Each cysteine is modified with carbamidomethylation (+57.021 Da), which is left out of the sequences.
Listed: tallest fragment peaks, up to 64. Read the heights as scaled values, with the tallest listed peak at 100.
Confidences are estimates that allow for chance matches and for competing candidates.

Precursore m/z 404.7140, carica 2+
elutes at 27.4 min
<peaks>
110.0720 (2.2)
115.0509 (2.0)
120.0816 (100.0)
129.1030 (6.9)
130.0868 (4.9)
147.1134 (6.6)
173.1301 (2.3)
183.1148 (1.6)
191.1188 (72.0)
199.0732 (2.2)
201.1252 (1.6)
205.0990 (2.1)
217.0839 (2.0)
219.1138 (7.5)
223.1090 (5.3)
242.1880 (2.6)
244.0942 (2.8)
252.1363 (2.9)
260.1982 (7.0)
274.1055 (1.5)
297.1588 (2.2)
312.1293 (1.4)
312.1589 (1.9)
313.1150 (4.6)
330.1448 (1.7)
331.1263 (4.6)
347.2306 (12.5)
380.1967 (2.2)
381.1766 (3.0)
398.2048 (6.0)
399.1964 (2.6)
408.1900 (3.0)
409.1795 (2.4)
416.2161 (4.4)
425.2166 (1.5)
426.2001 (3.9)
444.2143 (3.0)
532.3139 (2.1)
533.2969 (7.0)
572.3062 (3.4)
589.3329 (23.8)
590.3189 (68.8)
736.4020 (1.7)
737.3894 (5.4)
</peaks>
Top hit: AFGGQ(deam)SLK (0.99)
Molecular formula: C36H57N9O12
Calculated monoisotopic mass: 807.4127 Da
Share of listed intensity explained: 80%
Protein's organism: Homo sapiens
Order not fixed by the main ion series: G4-Q5
Labelled peaks: internal-GG 115.0509, imm F 120.0816, y1-H2O 129.1030, y1-NH3 130.0868, y1 147.1134, internal-SL-CO 173.1301, internal-SL-H2O 183.1148, a2 191.1188, internal-Q(deam)S-H2O 199.0732, internal-SL 201.1252, internal-FG 205.0990, internal-Q(deam)S 217.0839, b2 219.1138, y2-H2O 242.1880, internal-GGQ(deam) 244.0942, y2 260.1982, internal-GQ(deam)S 274.1055, internal-GGQ(deam)S 331.1263, y3 347.2306, y5 533.2969, y6-H2O 572.3062, y6 590.3189, y7 737.3894

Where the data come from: Organism(s): Homo sapiens. Proteolysis was carried out with trypsin. Fragmented using HCD.